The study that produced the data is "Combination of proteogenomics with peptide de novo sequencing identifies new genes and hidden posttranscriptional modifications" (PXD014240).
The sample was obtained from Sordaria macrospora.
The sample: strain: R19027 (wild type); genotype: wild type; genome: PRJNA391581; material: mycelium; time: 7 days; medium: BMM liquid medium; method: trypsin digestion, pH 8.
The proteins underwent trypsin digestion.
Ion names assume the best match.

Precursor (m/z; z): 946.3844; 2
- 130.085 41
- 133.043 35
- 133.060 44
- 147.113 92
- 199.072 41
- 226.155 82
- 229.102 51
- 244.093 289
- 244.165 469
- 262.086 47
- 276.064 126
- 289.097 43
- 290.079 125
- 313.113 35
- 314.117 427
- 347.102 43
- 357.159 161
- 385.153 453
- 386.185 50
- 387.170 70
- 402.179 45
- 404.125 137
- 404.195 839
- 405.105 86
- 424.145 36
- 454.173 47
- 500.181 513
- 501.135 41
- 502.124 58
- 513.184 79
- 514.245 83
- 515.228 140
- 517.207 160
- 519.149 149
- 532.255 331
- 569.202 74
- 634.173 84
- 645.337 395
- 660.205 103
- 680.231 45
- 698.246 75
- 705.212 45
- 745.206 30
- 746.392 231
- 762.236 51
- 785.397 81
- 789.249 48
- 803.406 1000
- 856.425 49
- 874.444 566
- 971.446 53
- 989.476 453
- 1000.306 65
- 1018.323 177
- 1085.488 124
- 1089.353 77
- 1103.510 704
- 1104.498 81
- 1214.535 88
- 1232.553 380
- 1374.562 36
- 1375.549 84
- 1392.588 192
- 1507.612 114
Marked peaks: {"y1-NH3": 130.085, "C(cam) immonium": 133.043, "y1": 147.113, "y2-H2O": 226.155, "a2": 229.102, "internal EN": 244.093, "y2": 244.165, "internal C[Carbamidomethyl]E-CO": 262.086, "internal DC[Carbamidomethyl]": 276.064, "internal QC[Carbamidomethyl]": 289.097, "internal C[Carbamidomethyl]E": 290.079, "b3": 314.117, "internal ADC[Carbamidomethyl]": 347.102, "a4": 357.159, "b4": 385.153, "y3-H2O": 386.185, "y3-NH3": 387.170, "internal LQC[Carbamidomethyl]": 402.179, "internal C[Carbamidomethyl]EN": 404.125, "y3": 404.195, "internal DC[Carbamidomethyl]E": 405.105, "b5": 500.181, "y4-H2O": 514.245, "y4-NH3": 515.228, "internal DC[Carbamidomethyl]EN": 519.149, "y4": 532.255, "y5": 645.337, "b6": 660.205, "y6": 746.392, "y7-H2O": 785.397, "b7": 789.249, "y7": 803.406, "y8-H2O": 856.425, "y8": 874.444, "y9": 989.476, "b9-H2O": 1000.306, "b9": 1018.323, "b10": 1089.353, "y10": 1103.510, "y11-H2O": 1214.535, "y11": 1232.553, "y12-NH3": 1375.549, "y12": 1392.588, "y13": 1507.612}
Peptide matches:
* C[Pyro-carbamidomethyl]LGADC[Carbamidomethyl]ENDAGTLQC[Carbamidomethyl]PK [70%]
Neutral mass: 1890.754 Da